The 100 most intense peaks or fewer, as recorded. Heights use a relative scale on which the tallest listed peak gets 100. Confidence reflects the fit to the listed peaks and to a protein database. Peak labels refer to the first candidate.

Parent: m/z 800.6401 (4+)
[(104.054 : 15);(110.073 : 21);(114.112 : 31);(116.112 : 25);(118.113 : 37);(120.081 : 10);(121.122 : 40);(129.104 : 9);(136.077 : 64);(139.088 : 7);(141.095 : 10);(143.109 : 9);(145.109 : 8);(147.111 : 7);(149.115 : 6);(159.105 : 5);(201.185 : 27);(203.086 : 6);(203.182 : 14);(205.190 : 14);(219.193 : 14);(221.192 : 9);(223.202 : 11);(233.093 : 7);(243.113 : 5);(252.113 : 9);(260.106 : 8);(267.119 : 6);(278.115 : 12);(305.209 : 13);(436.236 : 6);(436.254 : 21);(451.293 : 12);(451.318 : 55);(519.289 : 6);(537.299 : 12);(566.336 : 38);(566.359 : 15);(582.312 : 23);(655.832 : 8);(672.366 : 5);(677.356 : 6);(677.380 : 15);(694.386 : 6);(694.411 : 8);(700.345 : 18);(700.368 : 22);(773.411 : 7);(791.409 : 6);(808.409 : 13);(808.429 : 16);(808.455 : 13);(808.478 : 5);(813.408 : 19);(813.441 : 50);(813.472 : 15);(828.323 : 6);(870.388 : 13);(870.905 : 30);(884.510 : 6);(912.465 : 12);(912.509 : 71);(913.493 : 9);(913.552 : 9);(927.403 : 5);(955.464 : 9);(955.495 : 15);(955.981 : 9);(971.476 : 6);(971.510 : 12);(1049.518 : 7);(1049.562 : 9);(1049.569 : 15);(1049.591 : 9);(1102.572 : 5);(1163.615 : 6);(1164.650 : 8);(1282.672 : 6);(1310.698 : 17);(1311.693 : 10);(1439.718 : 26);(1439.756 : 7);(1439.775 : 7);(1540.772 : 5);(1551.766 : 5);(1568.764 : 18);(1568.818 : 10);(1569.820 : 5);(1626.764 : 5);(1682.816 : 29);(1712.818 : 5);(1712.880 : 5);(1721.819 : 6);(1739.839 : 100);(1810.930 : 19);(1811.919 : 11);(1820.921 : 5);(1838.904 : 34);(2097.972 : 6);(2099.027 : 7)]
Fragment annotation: 451.318 y1, 566.336 y2, 694.411 y3, 808.455 y4, 971.510 y5, 1102.572 y6, 436.254 b1, 537.299 b2, 700.368 b3, 813.441 b4, 912.509 b5, 1049.569 b6, 1163.615 b7, 582.312 b7²⁺, 1310.698 b8, 1439.718 b9, 1568.764 b10, 813.408 b11²⁺, 1682.816 b12, 1739.839 b13, 1838.904 b14, 955.464 b15²⁺, 2097.972 b17, 1049.518 b17²⁺, 677.380 y3-NH3, 791.409 y4-NH3, 519.289 b2-H2O, 1551.766 b10-NH3, 1721.819 b13-H2O, 1820.921 b14-H2O, 672.366 a3, 1540.772 a10, 203.086 int AM, 260.106 int AMG, 278.115 int YN, 104.054 immonium M, 110.073 immonium H, 136.077 immonium Y, 114.112 tag reporter, 116.112 tag reporter, 118.113 tag reporter, 121.122 tag reporter, 1311.693 b8 iso1
Peptide candidates:
* [iTRAQ8plex]-MTYLVHNFEEGGGVAMGMYNQDK[iTRAQ8plex] 0.99
Elemental formula: C126[13C]14H215N35[15N]2O42S3
Error: -2.7 ppm
Share of listed intensity explained: 63%
Backbone bonds with an ion: 21 of 22
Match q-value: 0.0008
Organism: Felis catus
Observed mass: 3198.531 Da
Residues the ladder does not order: M16-G17

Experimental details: Derived from Felis catus. Conditions of this sample: time: 7 days post-infection. The peptides come from proteins digested with trypsin. Tandem mass spectra were obtained on TripleTOF 5600.